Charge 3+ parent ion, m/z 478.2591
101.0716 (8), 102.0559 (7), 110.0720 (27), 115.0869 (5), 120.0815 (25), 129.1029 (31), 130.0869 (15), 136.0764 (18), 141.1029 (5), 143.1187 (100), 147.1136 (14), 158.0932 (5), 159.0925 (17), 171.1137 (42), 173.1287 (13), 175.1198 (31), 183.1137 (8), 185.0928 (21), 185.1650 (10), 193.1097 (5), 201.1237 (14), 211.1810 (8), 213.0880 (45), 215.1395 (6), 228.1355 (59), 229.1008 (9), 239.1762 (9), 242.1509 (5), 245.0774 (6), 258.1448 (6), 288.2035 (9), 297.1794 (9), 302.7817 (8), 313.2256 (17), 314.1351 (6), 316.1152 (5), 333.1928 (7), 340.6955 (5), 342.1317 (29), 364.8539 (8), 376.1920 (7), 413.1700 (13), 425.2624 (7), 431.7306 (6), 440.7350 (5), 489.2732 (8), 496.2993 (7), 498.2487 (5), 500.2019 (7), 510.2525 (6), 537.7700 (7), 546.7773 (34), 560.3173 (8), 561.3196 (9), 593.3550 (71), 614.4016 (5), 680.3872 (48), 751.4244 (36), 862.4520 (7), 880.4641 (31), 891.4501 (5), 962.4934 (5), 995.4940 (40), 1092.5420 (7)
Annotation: 102.0559 -> immonium E | 110.0720 -> immonium H | 143.1187 -> a2 | 158.0932 -> y1-NH3 | 171.1137 -> b2 | 175.1198 -> y1 | 185.0928 -> SP internal | 213.0880 -> PD internal | 228.1355 -> b3 | 245.0774 -> DE internal | 288.2035 -> y2 | 297.1794 -> y5^2+ | 316.1152 -> DEA internal | 340.6955 -> y6^2+ | 342.1317 -> PDE internal | 413.1700 -> PDEA internal | 425.2624 -> y3 | 431.7306 -> y8-H2O^2+ | 440.7350 -> y8^2+ | 496.2993 -> y4 | 498.2487 -> y9^2+ | 500.2019 -> PDEAS internal | 537.7700 -> y10-H2O^2+ | 546.7773 -> y10^2+ | 593.3550 -> y5 | 680.3872 -> y6 | 751.4244 -> y7 | 862.4520 -> y8-H2O | 880.4641 -> y8 | 995.4940 -> y9 | 1092.5420 -> y10
Best hit: GLGLPDEASPAHLR, very high
Formula: C62H101N19O20 | Monoisotopic mass: 1431.7470 Da | Precursor error: +5.9 ppm | Cleavages seen: 12 of 13 | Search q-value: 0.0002 | Stretches of unproven order: G1-L2

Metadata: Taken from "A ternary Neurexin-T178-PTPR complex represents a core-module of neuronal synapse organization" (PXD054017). Species in the dataset: Mus musculus and Rattus norvegicus. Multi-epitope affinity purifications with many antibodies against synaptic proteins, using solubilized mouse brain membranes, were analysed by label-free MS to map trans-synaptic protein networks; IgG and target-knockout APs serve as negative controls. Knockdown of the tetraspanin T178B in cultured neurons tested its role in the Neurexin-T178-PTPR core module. Proteolytic enzyme: trypsin. Dissociation method: HCD.